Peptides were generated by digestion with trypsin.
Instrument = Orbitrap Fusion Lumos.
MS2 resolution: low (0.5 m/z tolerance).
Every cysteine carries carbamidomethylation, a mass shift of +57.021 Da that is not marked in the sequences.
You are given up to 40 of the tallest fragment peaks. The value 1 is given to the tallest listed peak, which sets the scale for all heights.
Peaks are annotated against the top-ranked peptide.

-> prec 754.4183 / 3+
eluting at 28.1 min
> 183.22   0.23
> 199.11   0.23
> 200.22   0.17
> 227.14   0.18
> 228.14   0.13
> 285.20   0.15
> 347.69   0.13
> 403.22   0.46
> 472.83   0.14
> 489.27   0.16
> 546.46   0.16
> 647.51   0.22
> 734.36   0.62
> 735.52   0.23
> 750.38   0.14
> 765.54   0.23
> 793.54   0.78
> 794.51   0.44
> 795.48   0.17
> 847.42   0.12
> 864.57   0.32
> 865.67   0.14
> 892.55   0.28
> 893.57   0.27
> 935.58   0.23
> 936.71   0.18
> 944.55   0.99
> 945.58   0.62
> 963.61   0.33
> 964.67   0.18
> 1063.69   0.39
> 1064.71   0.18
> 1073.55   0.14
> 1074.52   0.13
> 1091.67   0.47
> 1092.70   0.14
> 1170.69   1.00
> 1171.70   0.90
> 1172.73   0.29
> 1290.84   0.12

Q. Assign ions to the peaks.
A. b6++ 347.69, b3+ 403.22, y10++ 472.83, y5+ 489.27, b10++ 546.46, y7+ 647.51, y8+ 734.36, y8+ isotope 735.52, a7+ 765.54, b7+ 793.54, b7+ isotope 794.51, y9+ 847.42, a8+ 864.57, b8+ 892.55, y10+ 944.55, y10+ isotope 945.58, b9+ 963.61, b9+ isotope 964.67, a10+ 1063.69, y11+ 1073.55, b10+ 1091.67, b10+ isotope 1092.70, y12+ 1170.69, y12+ isotope 1171.70

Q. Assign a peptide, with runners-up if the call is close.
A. {"FVRPPPVVAQPEPLSASGGSLR": "99%"}

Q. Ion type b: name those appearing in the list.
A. b3, b6, b7, b8, b9 and b10.

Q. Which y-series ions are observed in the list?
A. y5, y7, y8, y9, y10, y11 and y12.